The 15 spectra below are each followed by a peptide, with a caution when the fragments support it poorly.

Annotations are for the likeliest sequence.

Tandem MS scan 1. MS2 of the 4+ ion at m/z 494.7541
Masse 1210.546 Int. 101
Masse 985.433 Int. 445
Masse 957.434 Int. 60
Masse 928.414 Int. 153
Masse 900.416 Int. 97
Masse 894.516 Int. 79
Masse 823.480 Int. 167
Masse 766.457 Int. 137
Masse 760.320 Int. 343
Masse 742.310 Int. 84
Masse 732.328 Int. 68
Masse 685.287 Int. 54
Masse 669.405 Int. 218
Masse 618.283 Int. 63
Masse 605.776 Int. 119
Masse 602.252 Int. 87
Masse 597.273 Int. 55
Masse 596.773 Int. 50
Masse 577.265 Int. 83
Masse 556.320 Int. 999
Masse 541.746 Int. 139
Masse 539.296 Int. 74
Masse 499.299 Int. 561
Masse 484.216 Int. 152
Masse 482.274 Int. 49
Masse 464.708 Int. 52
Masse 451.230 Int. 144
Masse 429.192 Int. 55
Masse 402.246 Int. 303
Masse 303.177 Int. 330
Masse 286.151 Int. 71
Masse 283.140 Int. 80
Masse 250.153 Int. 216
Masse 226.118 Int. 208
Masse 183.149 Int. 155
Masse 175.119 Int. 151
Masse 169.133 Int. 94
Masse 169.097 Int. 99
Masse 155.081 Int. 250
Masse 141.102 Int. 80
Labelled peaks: no assignments
Peptide call: unknown

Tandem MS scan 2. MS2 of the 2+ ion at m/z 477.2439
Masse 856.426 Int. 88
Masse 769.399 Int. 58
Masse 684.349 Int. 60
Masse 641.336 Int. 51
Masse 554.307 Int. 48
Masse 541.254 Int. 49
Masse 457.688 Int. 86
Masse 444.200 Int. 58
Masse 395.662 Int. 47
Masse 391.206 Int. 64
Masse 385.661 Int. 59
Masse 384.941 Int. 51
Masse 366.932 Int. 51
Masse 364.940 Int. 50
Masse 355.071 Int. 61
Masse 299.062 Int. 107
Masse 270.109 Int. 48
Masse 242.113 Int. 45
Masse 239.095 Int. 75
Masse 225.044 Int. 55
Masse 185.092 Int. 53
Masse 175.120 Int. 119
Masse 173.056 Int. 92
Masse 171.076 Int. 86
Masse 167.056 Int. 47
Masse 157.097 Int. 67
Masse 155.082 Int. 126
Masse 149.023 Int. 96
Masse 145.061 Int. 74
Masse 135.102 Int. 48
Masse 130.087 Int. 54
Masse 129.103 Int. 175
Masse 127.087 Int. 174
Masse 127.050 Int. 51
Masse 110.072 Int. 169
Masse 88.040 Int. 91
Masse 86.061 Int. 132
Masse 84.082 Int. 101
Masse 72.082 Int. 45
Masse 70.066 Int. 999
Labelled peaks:
- immonium P, 70.066
- a2, 157.097
- y1, 175.120
- b2, 185.092
- b3, 242.113
- y6, 554.307
- y7, 641.336
- y9, 769.399
- y10, 856.426
Peptide call: PSGASGPAGPR (very likely)
Chemical formula: C39H64N14O14 | Error: +0.6 ppm | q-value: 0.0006 | Protein's organism: Homo sapiens | Cleavage: one end was not made by the enzyme

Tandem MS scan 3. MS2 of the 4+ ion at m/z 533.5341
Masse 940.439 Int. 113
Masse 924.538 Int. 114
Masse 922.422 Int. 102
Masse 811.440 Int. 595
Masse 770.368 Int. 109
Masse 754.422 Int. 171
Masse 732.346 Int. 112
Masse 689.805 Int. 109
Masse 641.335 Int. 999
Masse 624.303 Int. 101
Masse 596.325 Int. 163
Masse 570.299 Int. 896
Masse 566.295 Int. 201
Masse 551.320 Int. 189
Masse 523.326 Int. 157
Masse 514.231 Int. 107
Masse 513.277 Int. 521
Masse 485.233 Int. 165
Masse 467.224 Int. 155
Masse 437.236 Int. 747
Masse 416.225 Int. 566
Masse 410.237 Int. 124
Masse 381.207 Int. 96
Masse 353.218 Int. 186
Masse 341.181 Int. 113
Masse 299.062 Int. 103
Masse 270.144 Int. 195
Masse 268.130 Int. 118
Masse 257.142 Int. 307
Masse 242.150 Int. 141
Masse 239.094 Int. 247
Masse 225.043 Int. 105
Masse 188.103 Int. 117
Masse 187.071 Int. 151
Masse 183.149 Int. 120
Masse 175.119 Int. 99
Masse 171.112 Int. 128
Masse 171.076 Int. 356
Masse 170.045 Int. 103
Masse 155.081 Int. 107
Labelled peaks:
- GP internal, 155.081
- P[+15.9949]G internal, 171.076
- b2, 171.112
- y1, 175.119
- GE internal, 187.071
- GIA internal, 242.150
- y5++, 257.142
- GPP[+15.9949] internal, 268.130
- P[+15.9949]GV internal, 270.144
- b4, 341.181
- y4, 416.225
- y5, 513.277
- y6, 570.299
- y7-NH3, 624.303
- y7, 641.335
- y8, 754.422
- y9, 811.440
Peptide call: GLP[+15.9949]GVAGAVGEP[+15.9949]GP[+15.9949]LGIAGPP[+15.9949]GAR (long shot)

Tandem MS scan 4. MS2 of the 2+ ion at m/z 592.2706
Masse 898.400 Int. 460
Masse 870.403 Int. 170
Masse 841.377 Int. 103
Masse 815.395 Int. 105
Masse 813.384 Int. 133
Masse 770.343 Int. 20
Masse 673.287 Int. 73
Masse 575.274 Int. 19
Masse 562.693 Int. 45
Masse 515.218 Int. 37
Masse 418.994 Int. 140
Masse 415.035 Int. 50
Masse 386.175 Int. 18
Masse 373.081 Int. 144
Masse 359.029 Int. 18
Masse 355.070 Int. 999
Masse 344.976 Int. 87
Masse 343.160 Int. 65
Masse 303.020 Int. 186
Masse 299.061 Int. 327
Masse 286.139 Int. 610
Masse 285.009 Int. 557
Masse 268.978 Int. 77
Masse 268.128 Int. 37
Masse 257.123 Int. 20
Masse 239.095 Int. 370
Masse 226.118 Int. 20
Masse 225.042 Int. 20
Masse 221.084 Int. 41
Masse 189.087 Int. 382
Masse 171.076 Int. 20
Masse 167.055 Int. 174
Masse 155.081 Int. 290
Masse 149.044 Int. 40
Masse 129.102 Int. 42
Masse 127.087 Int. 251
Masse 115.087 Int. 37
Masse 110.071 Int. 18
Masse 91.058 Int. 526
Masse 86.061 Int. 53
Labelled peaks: no assignments
Peptide call: no peptide assigned

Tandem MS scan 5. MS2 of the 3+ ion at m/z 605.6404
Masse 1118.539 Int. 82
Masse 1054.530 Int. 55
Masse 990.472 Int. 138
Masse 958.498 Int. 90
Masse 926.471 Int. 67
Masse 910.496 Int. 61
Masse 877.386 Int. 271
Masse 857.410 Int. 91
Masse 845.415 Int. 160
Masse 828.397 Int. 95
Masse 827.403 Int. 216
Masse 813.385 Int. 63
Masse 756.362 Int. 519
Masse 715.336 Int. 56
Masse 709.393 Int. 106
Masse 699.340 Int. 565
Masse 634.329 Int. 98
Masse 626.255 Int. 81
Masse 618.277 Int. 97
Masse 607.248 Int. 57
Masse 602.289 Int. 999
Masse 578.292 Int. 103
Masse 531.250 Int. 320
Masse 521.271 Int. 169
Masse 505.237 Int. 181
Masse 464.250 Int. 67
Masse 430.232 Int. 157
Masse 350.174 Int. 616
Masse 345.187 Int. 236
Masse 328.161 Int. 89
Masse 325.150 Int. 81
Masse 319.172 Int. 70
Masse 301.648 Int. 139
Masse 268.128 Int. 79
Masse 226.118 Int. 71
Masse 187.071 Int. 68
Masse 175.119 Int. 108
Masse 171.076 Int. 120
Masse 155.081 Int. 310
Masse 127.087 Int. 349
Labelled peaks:
- a2, 127.087
- b2, 155.081
- P[+15.9949]G internal, 171.076
- y1, 175.119
- GE internal, 187.071
- GPA internal, 226.118
- b3, 268.128
- y6++, 301.648
- b4, 325.150
- y3-NH3, 328.161
- y3, 345.187
- y7++, 350.174
- PP[+15.9949]GPV internal, 464.250
- b6, 521.271
- y5, 531.250
- b7, 578.292
- y6, 602.289
- y7, 699.340
- y8, 756.362
- b10-H2O, 827.403
- b10, 845.415
- y9, 857.410
- b11, 958.498
Peptide call: GPP[+15.9949]GPVGPP[+15.9949]GLTGPAGEP[+15.9949]GR (likely)

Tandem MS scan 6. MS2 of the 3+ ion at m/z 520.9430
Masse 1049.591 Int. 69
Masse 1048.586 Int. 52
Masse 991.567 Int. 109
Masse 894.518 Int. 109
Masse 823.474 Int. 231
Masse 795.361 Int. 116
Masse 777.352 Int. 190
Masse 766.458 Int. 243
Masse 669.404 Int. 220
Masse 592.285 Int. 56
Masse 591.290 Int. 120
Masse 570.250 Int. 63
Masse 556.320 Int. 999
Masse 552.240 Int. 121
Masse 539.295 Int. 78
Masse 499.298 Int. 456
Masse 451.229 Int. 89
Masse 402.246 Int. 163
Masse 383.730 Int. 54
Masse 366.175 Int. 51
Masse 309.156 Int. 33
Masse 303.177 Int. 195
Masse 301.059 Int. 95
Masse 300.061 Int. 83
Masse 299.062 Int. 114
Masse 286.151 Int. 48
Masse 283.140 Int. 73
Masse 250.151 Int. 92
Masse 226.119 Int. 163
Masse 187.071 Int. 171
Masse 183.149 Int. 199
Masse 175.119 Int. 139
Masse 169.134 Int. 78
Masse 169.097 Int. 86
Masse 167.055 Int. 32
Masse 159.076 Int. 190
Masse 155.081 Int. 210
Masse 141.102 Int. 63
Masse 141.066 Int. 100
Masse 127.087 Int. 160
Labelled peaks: no assignments
Peptide call: no confident match

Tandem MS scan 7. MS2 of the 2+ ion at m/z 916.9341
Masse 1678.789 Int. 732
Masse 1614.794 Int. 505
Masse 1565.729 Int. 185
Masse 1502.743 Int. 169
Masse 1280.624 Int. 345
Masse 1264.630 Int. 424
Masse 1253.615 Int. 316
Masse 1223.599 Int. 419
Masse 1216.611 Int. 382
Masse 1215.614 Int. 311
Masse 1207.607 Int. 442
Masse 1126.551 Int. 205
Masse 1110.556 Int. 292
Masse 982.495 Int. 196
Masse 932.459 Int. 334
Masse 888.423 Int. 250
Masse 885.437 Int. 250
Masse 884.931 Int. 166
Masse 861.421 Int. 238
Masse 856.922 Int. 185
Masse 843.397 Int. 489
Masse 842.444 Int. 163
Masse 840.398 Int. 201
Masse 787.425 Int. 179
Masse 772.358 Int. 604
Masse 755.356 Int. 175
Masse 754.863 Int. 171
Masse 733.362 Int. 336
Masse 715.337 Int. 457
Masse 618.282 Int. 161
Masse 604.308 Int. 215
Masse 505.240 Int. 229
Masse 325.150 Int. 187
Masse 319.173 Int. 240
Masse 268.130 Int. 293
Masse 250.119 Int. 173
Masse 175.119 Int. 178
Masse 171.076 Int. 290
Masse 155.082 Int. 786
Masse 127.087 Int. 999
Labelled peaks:
- a2, 127.087
- b2, 155.082
- P[+15.9949]G internal, 171.076
- y1, 175.119
- b3-H2O, 250.119
- b3, 268.130
- y3, 319.173
- b4, 325.150
- y5, 505.240
- y13++, 604.308
- y6, 618.282
- y7, 715.337
- y16++, 754.863
- y8, 772.358
- y9, 843.397
- precursor-CH4SO++, 884.931
- precursor-CH4SO++ isotope, 885.437
- y19++, 888.423
- y12, 1110.556
- y13, 1207.607
- y14, 1264.630
- y17, 1565.729
- y18-CH4SO, 1614.794
- y18, 1678.789
Peptide call: GPP[+15.9949]GPM[+15.9949]GPPGLAGPP[+15.9949]GESGR (toss-up); else GPP[+15.9949]GP[+15.9949]MGPPGLAGPP[+15.9949]GESGR (long shot)

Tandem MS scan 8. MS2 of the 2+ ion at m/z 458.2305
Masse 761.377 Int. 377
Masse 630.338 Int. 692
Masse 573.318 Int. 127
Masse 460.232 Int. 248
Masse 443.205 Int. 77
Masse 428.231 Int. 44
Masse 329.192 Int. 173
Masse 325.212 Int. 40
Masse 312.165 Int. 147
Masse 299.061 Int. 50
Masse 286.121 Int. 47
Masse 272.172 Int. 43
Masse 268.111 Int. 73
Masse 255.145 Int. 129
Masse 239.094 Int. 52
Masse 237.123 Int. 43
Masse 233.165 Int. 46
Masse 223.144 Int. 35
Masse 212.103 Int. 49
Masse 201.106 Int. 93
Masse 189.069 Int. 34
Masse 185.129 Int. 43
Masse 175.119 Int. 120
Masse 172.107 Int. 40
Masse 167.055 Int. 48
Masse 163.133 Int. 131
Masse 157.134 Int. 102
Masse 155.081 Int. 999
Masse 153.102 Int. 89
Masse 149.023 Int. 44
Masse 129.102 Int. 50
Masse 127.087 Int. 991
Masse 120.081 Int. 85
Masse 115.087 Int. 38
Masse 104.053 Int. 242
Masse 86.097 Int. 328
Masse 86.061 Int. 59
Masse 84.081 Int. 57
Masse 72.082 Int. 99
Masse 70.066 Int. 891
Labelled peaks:
- immonium P, 70.066
- immonium L/I, 86.097
- immonium M, 104.053
- a2, 127.087
- b2, 155.081
- y1, 175.119
- MG internal, 189.069
- y2-NH3, 255.145
- b3-H2O, 268.111
- y2, 272.172
- b3, 286.121
- y3-NH3, 312.165
- y3, 329.192
- y4-NH3, 443.205
- y4, 460.232
- y5, 573.318
- y6, 630.338
- y7, 761.377
Peptide call: GPMGLMGPR (near certain)
Chemical formula: C38H66N12O10S2 | Error: -0.2 ppm | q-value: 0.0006 | Protein's organism: Homo sapiens | Cleavage: one end was not made by the enzyme

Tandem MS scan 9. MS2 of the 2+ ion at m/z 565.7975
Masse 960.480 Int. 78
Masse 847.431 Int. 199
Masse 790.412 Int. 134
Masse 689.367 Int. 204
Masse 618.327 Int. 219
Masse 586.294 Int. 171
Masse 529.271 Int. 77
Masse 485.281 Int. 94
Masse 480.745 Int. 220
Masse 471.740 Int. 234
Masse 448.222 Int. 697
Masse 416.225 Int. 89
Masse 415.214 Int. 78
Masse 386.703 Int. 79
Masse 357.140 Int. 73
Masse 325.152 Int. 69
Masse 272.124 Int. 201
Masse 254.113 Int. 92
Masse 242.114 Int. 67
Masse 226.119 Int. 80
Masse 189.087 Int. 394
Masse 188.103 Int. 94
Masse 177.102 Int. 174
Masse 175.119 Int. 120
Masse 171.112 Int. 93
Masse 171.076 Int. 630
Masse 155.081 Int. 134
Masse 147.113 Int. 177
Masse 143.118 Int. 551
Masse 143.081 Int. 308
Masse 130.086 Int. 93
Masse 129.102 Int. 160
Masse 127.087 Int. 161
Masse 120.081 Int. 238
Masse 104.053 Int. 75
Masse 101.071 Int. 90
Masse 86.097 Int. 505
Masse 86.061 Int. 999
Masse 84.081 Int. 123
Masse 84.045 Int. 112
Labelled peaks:
- immonium K-NH3, 84.081
- immonium L/I, 86.097
- immonium M, 104.053
- y1-H2O, 129.102
- y1-NH3, 130.086
- P[+15.9949]G-CO internal, 143.081
- a2, 143.118
- y1, 147.113
- P[+15.9949]G internal, 171.076
- b2, 171.112
- P[+15.9949]GT-H2O internal, 254.113
- P[+15.9949]GT internal, 272.124
- y8-H2O++, 386.703
- y9-H2O++, 415.214
- y4, 448.222
- y10-H2O++, 471.740
- y10++, 480.745
- y6, 618.327
- y7, 689.367
- y8, 790.412
- y9, 847.431
- y10, 960.480
Peptide call: GLP[+15.9949]GTAGLP[+15.9949]GMK (likely); else GLP[+15.9949]GTAGLPGM[+15.9949]K (long shot)

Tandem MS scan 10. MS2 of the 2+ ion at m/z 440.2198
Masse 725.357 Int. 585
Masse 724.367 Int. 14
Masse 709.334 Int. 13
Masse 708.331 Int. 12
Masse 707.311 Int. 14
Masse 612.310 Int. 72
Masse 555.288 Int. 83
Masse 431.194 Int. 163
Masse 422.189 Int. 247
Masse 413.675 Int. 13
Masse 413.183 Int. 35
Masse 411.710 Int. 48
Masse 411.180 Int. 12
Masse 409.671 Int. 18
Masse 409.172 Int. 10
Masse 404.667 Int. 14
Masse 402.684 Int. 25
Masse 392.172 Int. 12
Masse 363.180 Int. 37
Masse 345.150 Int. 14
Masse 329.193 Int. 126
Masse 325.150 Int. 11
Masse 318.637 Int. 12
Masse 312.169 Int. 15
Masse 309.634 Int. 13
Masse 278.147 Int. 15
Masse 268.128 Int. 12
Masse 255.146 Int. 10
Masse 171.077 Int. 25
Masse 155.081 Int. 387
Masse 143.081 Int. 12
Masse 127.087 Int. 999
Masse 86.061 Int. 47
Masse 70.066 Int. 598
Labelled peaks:
- immonium P, 70.066
- a2, 127.087
- P[+15.9949]G-CO internal, 143.081
- b2, 155.081
- P[+15.9949]G internal, 171.077
- y2-NH3, 255.146
- b3, 268.128
- y5++, 278.147
- y3-NH3, 312.169
- b4, 325.150
- y3, 329.193
- y7++, 363.180
- y8++, 411.710
- y5, 555.288
- y6, 612.310
- y7-NH3, 708.331
- y7, 725.357
Peptide call: GPP[+15.9949]GP[+15.9949]P[+15.9949]GPR (likely)

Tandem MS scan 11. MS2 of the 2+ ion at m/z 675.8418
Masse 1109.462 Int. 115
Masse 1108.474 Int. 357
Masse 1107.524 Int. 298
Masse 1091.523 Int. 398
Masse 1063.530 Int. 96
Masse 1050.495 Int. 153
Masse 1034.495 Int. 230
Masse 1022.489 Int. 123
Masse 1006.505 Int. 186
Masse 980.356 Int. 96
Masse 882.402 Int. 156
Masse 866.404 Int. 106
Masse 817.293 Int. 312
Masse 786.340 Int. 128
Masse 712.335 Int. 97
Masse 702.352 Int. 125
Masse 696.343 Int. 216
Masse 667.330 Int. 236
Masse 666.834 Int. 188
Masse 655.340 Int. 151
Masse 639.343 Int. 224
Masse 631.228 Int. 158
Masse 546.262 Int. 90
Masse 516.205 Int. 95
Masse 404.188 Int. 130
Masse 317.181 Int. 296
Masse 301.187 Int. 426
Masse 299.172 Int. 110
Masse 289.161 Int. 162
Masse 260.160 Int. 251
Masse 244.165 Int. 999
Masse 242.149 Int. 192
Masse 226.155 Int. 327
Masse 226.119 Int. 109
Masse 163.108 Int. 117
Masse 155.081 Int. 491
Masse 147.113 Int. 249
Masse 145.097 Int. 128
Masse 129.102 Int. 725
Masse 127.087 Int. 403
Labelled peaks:
- a2, 127.087
- y1-H2O, 129.102
- y1, 147.113
- b2, 155.081
- b3, 226.119
- y2-H2O, 242.149
- y2, 260.160
- y3-H2O, 299.172
- y3, 317.181
- b13++, 546.262
- y7, 639.343
- precursor-H2O++, 666.834
- precursor-NH3++, 667.330
- b8, 712.335
- b10, 866.404
- a12, 1006.505
- b12, 1034.495
- a13, 1063.530
- b13, 1091.523
Peptide call: GPAGERGSPGPAGP[+15.9949]K (toss-up); else GPAGERGSP[+15.9949]GPAGPK (long shot)

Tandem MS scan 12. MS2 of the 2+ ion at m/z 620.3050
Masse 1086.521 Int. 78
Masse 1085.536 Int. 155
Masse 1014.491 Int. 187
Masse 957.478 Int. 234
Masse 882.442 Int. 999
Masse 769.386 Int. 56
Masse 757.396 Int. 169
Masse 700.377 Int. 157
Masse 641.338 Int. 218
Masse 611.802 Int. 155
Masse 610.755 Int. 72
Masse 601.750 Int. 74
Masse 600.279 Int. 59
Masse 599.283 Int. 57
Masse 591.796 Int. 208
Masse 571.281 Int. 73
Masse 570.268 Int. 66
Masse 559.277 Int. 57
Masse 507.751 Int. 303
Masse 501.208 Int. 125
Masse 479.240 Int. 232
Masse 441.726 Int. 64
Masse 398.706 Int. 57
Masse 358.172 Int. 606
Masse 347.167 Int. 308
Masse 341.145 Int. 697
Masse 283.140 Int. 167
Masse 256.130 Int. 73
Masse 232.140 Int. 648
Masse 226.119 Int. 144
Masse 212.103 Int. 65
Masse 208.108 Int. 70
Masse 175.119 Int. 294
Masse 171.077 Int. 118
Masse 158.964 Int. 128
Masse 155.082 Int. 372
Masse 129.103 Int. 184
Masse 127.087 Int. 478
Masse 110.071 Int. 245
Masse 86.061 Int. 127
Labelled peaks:
- a2, 127.087
- b2, 155.082
- GP[+15.9949] internal, 171.077
- y1, 175.119
- b3-H2O, 208.108
- b3, 226.119
- y2, 232.140
- b4, 283.140
- y3, 347.167
- GKDG internal, 358.172
- y10++, 479.240
- y11++, 507.751
- y13++, 591.796
- precursor-NH3++, 611.802
- y7, 700.377
- y8, 757.396
- y10, 957.478
- y11, 1014.491
- y12, 1085.536
Peptide call: GPAGP[+15.9949]SGPAGKDGR (likely)

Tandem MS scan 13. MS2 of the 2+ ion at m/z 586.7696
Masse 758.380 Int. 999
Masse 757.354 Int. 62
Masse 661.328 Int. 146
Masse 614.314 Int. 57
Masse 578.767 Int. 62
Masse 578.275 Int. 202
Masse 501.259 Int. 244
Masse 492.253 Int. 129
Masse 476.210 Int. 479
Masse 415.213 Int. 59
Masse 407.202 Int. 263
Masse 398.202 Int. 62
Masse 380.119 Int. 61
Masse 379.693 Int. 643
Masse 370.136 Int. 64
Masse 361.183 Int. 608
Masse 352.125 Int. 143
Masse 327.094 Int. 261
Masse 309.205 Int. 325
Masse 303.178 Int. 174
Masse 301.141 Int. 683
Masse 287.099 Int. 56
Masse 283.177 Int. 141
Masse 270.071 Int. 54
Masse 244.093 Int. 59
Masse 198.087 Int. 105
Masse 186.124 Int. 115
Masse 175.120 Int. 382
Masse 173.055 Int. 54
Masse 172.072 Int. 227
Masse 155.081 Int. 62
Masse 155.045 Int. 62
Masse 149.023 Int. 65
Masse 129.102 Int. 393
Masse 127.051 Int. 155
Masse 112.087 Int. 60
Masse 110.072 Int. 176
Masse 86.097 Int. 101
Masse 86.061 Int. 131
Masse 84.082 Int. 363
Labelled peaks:
- immonium K-NH3, 84.082
- immonium R-NH3, 112.087
- b2-NH3, 155.045
- PG internal, 155.081
- b2, 172.072
- DG internal, 173.055
- y1, 175.120
- GK internal, 186.124
- DGA internal, 244.093
- b3-NH3, 270.071
- PGK internal, 283.177
- b3, 287.099
- b4-NH3, 327.094
- y3, 361.183
- y7++, 379.693
- PGKN[+0.9840] internal, 398.202
- y8++, 415.213
- y4, 476.210
- y6, 661.328
- y7, 758.380
Peptide call: GNDGAPGKN[+0.9840]GER (near certain)
Chemical formula: C45H73N17O20 | Error: +2.4 ppm | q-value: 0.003 | Protein's organism: Homo sapiens

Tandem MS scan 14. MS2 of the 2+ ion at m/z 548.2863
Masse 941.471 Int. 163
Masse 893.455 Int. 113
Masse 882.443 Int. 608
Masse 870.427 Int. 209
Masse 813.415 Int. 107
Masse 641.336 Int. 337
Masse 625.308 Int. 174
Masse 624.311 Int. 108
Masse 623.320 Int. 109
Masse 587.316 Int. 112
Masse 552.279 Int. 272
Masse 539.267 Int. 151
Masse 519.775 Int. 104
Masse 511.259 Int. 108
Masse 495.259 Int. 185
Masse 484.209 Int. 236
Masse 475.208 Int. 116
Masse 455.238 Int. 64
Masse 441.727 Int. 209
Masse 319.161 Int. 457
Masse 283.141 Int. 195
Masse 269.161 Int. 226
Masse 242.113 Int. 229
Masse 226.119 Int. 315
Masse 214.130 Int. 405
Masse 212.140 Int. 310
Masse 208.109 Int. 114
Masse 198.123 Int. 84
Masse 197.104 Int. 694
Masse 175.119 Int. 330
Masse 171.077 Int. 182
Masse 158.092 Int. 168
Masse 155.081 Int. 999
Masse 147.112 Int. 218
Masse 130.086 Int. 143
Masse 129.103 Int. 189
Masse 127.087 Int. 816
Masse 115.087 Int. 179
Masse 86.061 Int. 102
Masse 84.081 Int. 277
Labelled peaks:
- y1-NH3, 158.092
- y1, 175.119
- b2-NH3, 197.104
- b2, 214.130
- GPA internal, 226.119
- P[+15.9949]GA internal, 242.113
- GPAG internal, 283.141
- y10++, 441.727
- b5, 455.238
- y6-NH3, 511.259
- y11++, 519.775
- y7-NH3, 624.311
- b7, 625.308
- y7, 641.336
- y10, 882.443
Peptide call: GRP[+15.9949]GAP[+15.9949]GPAGAR (toss-up)

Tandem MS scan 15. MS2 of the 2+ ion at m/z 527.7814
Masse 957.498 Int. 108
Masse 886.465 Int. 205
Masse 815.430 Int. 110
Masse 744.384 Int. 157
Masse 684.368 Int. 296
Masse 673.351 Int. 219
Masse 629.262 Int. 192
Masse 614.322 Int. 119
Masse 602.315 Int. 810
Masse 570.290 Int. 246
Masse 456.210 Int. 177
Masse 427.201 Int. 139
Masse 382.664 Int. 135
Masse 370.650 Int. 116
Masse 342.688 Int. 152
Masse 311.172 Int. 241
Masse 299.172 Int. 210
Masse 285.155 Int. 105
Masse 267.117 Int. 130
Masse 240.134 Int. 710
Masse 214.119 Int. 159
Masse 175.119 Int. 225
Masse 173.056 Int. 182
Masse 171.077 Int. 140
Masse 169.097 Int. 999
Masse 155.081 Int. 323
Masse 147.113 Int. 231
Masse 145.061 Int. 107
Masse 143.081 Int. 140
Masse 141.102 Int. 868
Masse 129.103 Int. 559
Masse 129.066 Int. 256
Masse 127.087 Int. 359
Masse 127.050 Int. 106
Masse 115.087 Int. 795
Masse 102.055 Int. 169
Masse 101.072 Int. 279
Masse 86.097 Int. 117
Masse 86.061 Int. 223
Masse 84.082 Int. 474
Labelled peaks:
- immonium K-NH3, 84.082
- immonium E, 102.055
- AA-CO internal, 115.087
- PG-CO internal, 127.087
- y1-H2O, 129.103
- a2, 141.102
- AA internal, 143.081
- y1, 147.113
- PG internal, 155.081
- b2, 169.097
- AAA internal, 214.119
- b3, 240.134
- AAAA internal, 285.155
- b4, 311.172
- PGTAE internal, 456.210
- y6, 602.315
- y7, 673.351
- y8, 744.384
- y9, 815.430
- y10, 886.465
- y11, 957.498
Peptide call: PAAAAAPGTAEK (near certain)
Chemical formula: C45H75N13O16 | Error: +2.6 ppm | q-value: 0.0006 | Protein's organism: Homo sapiens

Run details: The analysed material came from Homo sapiens. Conditions of this sample: material: nuclear extract of leukemia cells; treatment: IgG control pull-down; extract: BRD4 immunopurification, on-bead digest. The proteins were cleaved with trypsin. Spectra from Q Exactive, fragmentation method HCD.